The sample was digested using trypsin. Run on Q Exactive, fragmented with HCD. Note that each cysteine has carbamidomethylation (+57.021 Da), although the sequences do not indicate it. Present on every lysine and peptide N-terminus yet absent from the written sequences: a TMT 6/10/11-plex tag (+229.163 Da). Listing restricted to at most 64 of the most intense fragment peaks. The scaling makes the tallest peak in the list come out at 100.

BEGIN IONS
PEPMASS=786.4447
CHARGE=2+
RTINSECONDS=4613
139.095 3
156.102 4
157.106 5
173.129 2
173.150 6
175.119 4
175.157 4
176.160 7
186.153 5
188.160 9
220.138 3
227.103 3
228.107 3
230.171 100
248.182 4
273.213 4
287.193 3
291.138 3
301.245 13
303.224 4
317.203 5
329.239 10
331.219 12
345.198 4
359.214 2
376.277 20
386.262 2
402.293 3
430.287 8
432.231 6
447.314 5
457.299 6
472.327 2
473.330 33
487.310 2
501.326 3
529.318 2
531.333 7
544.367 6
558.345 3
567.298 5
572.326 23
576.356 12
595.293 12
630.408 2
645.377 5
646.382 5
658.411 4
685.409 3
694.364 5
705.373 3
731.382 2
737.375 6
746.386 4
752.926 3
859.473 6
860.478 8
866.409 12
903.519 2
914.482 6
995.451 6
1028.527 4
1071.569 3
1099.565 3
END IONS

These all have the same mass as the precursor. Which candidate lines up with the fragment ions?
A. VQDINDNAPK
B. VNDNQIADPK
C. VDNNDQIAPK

A, which is VQDINDNAPK.

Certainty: firm
Fragment annotation:
* 230.171 = tag ion
* 301.245 = a1
* 329.239 = b1
* 376.277 = y1
* 457.299 = b2
* 473.330 = y2
* 544.367 = y3
* 572.326 = b3
* 658.411 = y4
* 685.409 = b4
* 914.482 = b6
* 1028.527 = b7
* 1071.569 = a8
* 1099.565 = b8